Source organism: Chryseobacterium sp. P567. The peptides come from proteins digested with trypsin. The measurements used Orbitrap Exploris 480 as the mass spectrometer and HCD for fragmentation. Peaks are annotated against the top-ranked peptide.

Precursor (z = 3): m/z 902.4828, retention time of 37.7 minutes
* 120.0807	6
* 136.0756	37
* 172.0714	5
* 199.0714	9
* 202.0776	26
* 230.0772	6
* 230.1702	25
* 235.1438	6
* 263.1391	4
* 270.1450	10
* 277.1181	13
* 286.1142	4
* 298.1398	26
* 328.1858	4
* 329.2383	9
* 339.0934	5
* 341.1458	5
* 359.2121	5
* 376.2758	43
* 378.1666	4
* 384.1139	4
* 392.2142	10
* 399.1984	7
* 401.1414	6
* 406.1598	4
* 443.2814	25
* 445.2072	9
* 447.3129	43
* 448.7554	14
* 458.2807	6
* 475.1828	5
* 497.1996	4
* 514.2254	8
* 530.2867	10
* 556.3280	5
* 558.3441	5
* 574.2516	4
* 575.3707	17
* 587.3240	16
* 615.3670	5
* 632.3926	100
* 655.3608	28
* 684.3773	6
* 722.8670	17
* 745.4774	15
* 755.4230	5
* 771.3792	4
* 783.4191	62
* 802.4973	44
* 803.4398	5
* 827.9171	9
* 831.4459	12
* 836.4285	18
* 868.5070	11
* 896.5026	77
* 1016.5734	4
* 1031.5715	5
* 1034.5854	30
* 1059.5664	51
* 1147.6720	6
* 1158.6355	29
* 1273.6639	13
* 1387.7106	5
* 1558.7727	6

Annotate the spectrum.
376.28 [y1] | 447.31 [y2] | 575.37 [y3] | 632.39 [y4] | 745.48 [y5] | 802.50 [y6] | 1034.59 [y8] | 1147.67 [y9] | 329.24 [b1] | 443.28 [b2] | 655.36 [b4] | 783.42 [b5] | 896.50 [b6] | 1059.57 [b7] | 1158.64 [b8] | 1273.66 [b9] | 1387.71 [b10] | 1558.77 [b12] | 558.34 [y3-17] | 615.37 [y4-17] | 1016.57 [y8-18] | 755.42 [a5] | 868.51 [a6] | 1031.57 [a7] | 172.07 [internal NG] | 230.08 [internal DN] | 235.14 [internal YV-28] | 263.14 [internal YV] | 286.11 [internal NGN] | 341.15 [internal PDQ] | 378.17 [internal YVD] | 399.20 [internal NGNL] | 401.14 [internal DNGN] | 136.08 [imm. Y] | 230.17 [whole tag]

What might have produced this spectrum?
(+229.16)-VNPDQIYVDNGNLMTGIGQAK(+229.16) (very strong, 99%)